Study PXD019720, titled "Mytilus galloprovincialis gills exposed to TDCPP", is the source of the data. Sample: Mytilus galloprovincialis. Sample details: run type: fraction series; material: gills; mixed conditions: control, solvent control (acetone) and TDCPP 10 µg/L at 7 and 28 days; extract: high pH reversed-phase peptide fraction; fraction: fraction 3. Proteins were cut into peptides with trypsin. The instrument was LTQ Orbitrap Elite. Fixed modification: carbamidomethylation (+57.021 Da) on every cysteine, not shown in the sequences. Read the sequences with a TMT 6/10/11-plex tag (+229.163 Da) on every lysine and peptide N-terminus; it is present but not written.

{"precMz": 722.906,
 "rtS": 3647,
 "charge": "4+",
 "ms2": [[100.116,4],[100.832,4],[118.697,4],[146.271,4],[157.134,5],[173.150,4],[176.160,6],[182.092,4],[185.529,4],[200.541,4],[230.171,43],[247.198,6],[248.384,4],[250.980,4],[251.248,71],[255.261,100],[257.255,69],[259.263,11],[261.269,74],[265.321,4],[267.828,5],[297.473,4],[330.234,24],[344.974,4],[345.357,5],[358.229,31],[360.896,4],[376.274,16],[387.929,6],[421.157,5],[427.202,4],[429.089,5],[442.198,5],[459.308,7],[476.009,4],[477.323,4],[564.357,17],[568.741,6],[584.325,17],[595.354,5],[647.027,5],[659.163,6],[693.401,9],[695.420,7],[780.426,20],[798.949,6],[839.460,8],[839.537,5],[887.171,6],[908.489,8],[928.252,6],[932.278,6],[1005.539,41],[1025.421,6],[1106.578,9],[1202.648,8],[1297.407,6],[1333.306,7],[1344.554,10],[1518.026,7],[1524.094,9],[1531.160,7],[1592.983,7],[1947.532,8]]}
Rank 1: QPEPEKKEETPQSESTK
Estimated probability: 99%
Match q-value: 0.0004
What each peak is:
376.274  y(1)
477.323  y(2)
564.357  y(3)
693.401  y(4)
780.426  y(5)
908.489  y(6)
1005.539  y(7)
1106.578  y(8)
358.229  b(1)
584.325  b(3)
459.308  y(2)-H2O
330.234  a(1)
230.171  tag ion